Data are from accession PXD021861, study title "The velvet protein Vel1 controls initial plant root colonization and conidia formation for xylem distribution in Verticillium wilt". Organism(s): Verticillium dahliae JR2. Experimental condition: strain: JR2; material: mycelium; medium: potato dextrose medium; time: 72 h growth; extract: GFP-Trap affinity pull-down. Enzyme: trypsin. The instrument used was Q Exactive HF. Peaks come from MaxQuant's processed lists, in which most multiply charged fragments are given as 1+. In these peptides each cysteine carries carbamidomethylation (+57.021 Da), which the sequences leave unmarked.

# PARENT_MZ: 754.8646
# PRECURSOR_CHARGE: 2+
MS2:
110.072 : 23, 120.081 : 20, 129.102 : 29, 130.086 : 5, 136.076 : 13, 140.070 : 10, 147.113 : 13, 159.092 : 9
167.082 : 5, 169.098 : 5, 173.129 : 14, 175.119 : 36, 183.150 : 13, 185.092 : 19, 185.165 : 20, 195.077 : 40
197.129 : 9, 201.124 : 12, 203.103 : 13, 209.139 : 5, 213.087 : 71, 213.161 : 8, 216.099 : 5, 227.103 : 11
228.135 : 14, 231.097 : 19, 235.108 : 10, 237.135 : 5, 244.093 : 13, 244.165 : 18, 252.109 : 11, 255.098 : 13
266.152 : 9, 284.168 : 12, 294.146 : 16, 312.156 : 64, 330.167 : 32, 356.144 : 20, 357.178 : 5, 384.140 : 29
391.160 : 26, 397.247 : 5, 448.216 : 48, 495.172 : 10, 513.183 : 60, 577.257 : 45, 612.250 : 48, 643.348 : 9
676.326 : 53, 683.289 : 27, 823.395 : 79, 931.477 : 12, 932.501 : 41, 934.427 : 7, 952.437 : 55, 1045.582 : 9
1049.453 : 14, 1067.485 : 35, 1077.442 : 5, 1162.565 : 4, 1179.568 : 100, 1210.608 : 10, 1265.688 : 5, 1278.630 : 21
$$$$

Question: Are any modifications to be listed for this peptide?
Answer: No, there is none to report.

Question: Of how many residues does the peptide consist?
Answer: A total of 13 residues.

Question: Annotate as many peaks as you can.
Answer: y10 at 1179.57, y7 at 823.40, b2-H2O at 213.09, b3-H2O at 312.16, y8 at 952.44, y6 at 676.33, y4 at 448.22, y5 at 577.26, y1 at 175.12, b3 at 330.17, internal-NEF at 391.16, y11 at 1278.63, imm(F) at 120.08, internal-VI-CO at 185.17, b2 at 231.10, internal-IN at 228.14, y9-NH3 at 1049.45, internal-TV-CO at 173.13, a2 at 203.10, internal-NE at 244.09, internal-TV at 201.12, internal-VI at 213.16, y8-H2O at 934.43, internal-NE-CO at 216.10, internal-INE at 357.18

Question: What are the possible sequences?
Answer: ETVINEFVEGSER
Reliability: high, 99%
Alternatives: none

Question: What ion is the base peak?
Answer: m/z 1179.568 is y10: the last 10 residues (INEFVEGSER), charge 1+.

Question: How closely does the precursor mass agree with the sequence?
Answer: With a calculated m/z of 754.8650, the error comes to -0.5 ppm.

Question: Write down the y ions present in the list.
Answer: y1, y4, y5, y6, y7, y8, y10 and y11.

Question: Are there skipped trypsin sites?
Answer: No site was missed.